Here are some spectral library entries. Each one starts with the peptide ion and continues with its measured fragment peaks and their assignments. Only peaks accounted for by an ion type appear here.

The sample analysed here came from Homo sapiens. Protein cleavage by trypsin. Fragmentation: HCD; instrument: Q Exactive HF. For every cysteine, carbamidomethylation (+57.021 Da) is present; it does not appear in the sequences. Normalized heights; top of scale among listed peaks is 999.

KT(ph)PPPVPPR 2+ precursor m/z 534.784
175.119 262 y1
212.140 323 b2-H3PO4
310.116 374 b2
369.225 351 y3
380.229 418 y7++
421.748 299 y8-H3PO4++
485.796 455 p-H3PO4++
759.452 999 y7
842.490 259 y8-H3PO4
Chance of being right: 0.99

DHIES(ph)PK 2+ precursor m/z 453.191
110.072 196 imm H
129.103 283 y1-H2O
130.086 91 y1-NH3
147.113 169 y1
225.098 214 a2
226.155 64 y2-H2O
235.083 89 b2-H2O
244.166 729 y2
253.093 999 b2
313.187 115 y3-H3PO4
366.177 247 b3
404.203 243 p-H3PO4++
442.229 137 y4-H3PO4
555.314 420 y5-H3PO4
564.241 247 b5-H3PO4
653.290 298 y5
Chance of being right: 0.99